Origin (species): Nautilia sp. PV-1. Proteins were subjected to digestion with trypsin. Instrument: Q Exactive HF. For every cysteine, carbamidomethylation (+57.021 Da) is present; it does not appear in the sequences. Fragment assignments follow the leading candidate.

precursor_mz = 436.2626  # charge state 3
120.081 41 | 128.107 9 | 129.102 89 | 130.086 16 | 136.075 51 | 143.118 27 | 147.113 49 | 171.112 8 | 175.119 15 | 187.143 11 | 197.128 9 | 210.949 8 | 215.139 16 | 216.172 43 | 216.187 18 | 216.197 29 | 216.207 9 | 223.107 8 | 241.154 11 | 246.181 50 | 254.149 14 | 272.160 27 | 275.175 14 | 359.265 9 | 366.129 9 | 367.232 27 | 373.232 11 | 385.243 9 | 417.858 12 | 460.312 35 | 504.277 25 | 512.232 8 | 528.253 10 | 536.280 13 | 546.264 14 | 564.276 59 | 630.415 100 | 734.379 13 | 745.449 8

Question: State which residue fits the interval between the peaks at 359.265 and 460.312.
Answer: The difference is 101.047, which corresponds to threonine (T), residue mass 101.048.

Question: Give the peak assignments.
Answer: 129.102 -> y1-H2O, 130.086 -> y1-NH3, 136.075 -> imm(Y), 143.118 -> int(GL-CO), 147.113 -> y1, 171.112 -> int(GL), 187.143 -> int(LT-CO), 197.128 -> int(LT-H2O), 215.139 -> int(LT), 246.181 -> y2, 254.149 -> int(TGL-H2O), 272.160 -> int(TGL), 359.265 -> y3, 385.243 -> int(LGLT), 460.312 -> y4, 536.280 -> a6, 546.264 -> b6-H2O, 564.276 -> b6, 630.415 -> y6, 734.379 -> b8

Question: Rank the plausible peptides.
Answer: KYGGTGLGLTIVK (near certain, 99%)